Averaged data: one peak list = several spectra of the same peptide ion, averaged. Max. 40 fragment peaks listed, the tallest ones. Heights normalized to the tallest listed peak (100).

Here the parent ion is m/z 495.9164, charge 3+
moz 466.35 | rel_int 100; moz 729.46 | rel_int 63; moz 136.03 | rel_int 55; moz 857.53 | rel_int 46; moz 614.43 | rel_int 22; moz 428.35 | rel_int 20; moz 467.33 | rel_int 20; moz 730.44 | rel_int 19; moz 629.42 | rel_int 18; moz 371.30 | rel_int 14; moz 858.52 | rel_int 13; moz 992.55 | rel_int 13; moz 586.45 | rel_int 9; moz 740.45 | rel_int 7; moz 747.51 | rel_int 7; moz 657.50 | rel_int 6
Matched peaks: 466.35 (y4), 629.42 (y5 +Y), 371.30 (b3 +RTL), 428.35 (b4 +G), 614.43 (b5 +W), 729.46 (b6 +D), 857.53 (b7 +Q), 740.45 (y6-NH3), 586.45 (a5), 992.55 (a8), 136.03 (immonium Y), 467.33 (y4 isotope), 730.44 (b6 isotope), 858.52 (b7 isotope)
Ranking:
#1 RTLGWDQYPHGR (0.99)
PTMs: none; Share of listed intensity explained: 97%; Cleavages seen: 6 of 11; Protein's organism: Zea mays; Residues the ladder does not order: R1-L3, P9-R12

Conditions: Organism: Zea mays. Fragmented using HCD. Fragment tolerance: 0.5 m/z.